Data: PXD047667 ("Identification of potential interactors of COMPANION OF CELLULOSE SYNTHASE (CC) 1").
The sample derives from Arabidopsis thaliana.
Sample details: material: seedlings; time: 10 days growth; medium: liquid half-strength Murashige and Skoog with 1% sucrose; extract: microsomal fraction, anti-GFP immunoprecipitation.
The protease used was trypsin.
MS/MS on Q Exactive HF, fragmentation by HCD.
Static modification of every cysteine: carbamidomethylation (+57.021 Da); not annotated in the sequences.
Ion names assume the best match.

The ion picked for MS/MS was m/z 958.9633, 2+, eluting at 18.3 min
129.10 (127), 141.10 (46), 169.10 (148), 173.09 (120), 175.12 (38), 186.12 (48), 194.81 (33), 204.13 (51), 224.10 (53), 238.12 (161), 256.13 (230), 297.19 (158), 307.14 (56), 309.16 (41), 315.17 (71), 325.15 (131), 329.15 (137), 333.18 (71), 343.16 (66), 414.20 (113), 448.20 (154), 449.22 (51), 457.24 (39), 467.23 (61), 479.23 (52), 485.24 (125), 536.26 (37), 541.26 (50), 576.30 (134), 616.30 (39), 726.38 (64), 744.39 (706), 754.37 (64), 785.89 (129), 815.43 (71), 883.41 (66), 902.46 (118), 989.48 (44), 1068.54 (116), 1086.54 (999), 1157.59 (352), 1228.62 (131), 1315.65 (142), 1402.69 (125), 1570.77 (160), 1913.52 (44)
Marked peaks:
| m/z | ion |
|---|---|
| 129.10 | y1-H2O |
| 141.10 | int(PA-CO) |
| 169.10 | int(PA) |
| 173.09 | b2 |
| 186.12 | y2-H2O |
| 204.13 | y2 |
| 238.12 | int(SPA-H2O) |
| 256.13 | int(SPA) |
| 297.19 | int(PAK) |
| 315.17 | y3-H2O |
| 329.15 | b4-H2O |
| 333.18 | y3 |
| 343.16 | int(SSPA) |
| 414.20 | int(PASSA) |
| 448.20 | y4 |
| 485.24 | int(PASSAA) |
| 541.26 | int(PAKDE) |
| 576.30 | y5 |
| 726.38 | y7-H2O |
| 744.39 | y7 |
| 785.89 | y17^2 |
| 815.43 | y8 |
| 902.46 | y9 |
| 989.48 | y10 |
| 1068.54 | y11-H2O |
| 1086.54 | y11 |
| 1157.59 | y12 |
| 1228.62 | y13 |
| 1315.65 | y14 |
| 1402.69 | y15 |
| 1570.77 | y17 |
Candidate: ATSSPASSAAPSSAPAKDEGK
Reliability: 0.99
Modified residues: none | Chemical formula: C78H129N23O33 | Share of listed intensity explained: 87% | Backbone bonds with an ion: 15 of 20